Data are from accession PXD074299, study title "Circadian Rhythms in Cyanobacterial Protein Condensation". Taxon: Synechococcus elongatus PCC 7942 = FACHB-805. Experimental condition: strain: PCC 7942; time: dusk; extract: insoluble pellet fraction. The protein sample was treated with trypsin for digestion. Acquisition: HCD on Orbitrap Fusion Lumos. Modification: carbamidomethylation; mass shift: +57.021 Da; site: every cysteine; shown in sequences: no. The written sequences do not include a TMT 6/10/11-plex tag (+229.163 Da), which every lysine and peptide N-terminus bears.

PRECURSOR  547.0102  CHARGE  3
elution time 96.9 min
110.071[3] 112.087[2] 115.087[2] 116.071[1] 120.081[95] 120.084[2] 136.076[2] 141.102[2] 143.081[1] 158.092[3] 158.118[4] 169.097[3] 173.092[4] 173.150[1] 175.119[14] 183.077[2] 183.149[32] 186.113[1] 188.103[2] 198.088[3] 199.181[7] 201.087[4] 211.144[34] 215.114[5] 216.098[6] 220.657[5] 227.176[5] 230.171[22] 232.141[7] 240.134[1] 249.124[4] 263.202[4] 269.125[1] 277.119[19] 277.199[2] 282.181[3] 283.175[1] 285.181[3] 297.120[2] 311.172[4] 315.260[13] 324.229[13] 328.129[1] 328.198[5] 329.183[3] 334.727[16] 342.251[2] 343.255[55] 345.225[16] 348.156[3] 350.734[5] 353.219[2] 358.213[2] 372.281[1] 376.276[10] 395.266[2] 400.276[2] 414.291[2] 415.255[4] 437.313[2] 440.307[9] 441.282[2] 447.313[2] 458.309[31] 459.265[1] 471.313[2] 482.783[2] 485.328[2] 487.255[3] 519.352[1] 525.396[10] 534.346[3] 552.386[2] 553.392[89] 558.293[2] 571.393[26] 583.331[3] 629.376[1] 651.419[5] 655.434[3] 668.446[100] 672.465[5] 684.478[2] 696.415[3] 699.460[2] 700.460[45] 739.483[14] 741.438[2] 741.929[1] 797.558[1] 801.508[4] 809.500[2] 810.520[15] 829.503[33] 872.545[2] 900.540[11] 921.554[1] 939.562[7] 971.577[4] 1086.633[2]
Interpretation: IPIFEAAPLIIGR, firm, 99%
PTMs: only the fixed ones
Chemical formula: C76[13C]4H132N17[15N]O18
Monoisotopic mass: 1638.0072 Da
Precursor error: +1.0 ppm
Backbone bonds with an ion: 12 of 12
Observed mass: 1638.009 Da
Termini: one end was not made by the enzyme
Order not shown by the fragments: none
Labelled peaks: y1 at 175.119, y2 at 232.141, y3 at 345.225, y4 at 458.309, y5 at 571.393, y6 at 668.446, y6²⁺ at 334.727, y7 at 739.483, y8 at 810.520, y9 at 939.562, y10 at 1086.633, b1 at 343.255, b2 at 440.307, b3 at 553.392, b4 at 700.460, b5 at 829.503, b6 at 900.540, b7 at 971.577, y1-NH3 at 158.092, y2-NH3 at 215.114, y3-NH3 at 328.198, y4-NH3 at 441.282, y6-NH3 at 651.419, y9-H2O at 921.554, a1 at 315.260, a3 at 525.396, a4 at 672.465, a5 at 801.508, a6 at 872.545, int. AA-CO at 115.087, int. AP-CO at 141.102, int. AA at 143.081, int. AP at 169.097, int. EA-CO at 173.092, int. EA-H2O at 183.077, int. PI-CO at 183.149, int. LI-CO at 199.181, int. EA at 201.087, int. PI at 211.144, int. LI at 227.176, int. AAP at 240.134, int. FE-CO at 249.124, int. FE at 277.119, int. APL at 282.181, int. PLI at 324.229, int. FEA at 348.156, int. AAPL at 353.219, int. PIF at 358.213, int. APLI at 395.266, int. PLII at 437.313, int. PIFE at 487.255, int. PIFEA at 558.293, immonium R-NH3 at 112.087, immonium F at 120.081, cleaved tag at 230.171